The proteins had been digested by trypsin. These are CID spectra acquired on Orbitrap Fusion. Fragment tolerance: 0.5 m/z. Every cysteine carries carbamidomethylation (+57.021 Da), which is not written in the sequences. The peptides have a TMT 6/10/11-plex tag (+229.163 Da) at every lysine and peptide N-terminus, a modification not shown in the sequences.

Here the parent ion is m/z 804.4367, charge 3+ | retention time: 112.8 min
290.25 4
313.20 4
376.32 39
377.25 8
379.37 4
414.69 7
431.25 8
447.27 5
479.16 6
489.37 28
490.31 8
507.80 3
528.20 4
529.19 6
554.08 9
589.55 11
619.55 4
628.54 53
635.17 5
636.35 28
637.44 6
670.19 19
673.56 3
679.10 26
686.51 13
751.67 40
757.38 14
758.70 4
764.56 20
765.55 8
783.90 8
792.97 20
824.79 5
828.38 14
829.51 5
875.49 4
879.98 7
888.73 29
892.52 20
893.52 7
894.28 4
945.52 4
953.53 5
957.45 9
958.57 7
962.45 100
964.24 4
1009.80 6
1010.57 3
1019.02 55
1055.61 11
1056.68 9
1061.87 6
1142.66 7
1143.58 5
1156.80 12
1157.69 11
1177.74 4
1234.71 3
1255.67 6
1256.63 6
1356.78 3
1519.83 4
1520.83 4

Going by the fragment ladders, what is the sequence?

The precursor at m/z 804.4367 with charge 3+ has a neutral mass of 2410.288 Da.

Starting from water plus a proton (19.018), the y series reads from the C-terminus:
y1 376.32: +357.30 = K(+229.16)
y2 489.37: +113.05 = L/I
y3 636.35: +146.98 = F
y4 764.56: +128.21 = Q
y5 892.52: +127.96 = Q
y6 1055.61: +163.09 = Y
y7 1156.80: +101.19 = T
MH+ minus the last y ion: 1254.50 = an unassigned stretch

The b ions, taken from the N-terminus, build up from a proton (1.007):
b2 431.25: +430.24 = a gap that may be N + S, after taking off the terminal +229.16 (this step gives no order)
b ion 686.51: +255.26 = a gap that may be R + V (this step gives no order)
b ion 757.38: +70.87 = A
b ion 828.38: +71.00 = A
b ion 957.45: +129.07 = E
b ion 1142.66: +185.21 = a gap that may be A + N, or G + Q (this step gives no order)
b ion 1255.67: +113.01 = L/I
b ion 1356.78: +101.11 = T
b ion 1519.83: +163.05 = Y

From these steps alone: (430.24 Da)(255.26 Da)AAE(185.21 Da)LTYQQFLK. L stands for leucine or isoleucine, which have the same mass.

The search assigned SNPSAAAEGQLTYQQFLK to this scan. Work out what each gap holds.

(+229.16)-SN weighs 430.238, for the gap of 430.24.
PSA weighs 255.122, for the gap of 255.26.
GQ weighs 185.080, for the gap of 185.21.
Its calculated mass is 2410.290 Da, and the precursor gives 2410.288.

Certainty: high
Ion assignments: 376.32 = y1; 377.25 = y1 iso1; 431.25 = b2; 489.37 = y2; 490.31 = y2 iso1; 507.80 = b9++; 628.54 = b11++; 636.35 = y3; 637.44 = y3 iso1; 679.10 = b12++; 686.51 = b5; 751.67 = b13-H2O++; 757.38 = b6; 764.56 = y4; 765.55 = y4 iso1; 828.38 = b7; 829.51 = b7 iso1; 875.49 = y5-NH3; 888.73 = b15++; 892.52 = y5; 893.52 = y5 iso1; 957.45 = b8; 958.57 = b8 iso1; 962.45 = b16++; 1019.02 = b17++; 1055.61 = y6; 1056.68 = y6 iso1; 1142.66 = b10; 1143.58 = b10 iso1; 1156.80 = y7; 1157.69 = y7 iso1; 1255.67 = b11; 1256.63 = b11 iso1; 1356.78 = b12; 1519.83 = b13; 1520.83 = b13 iso1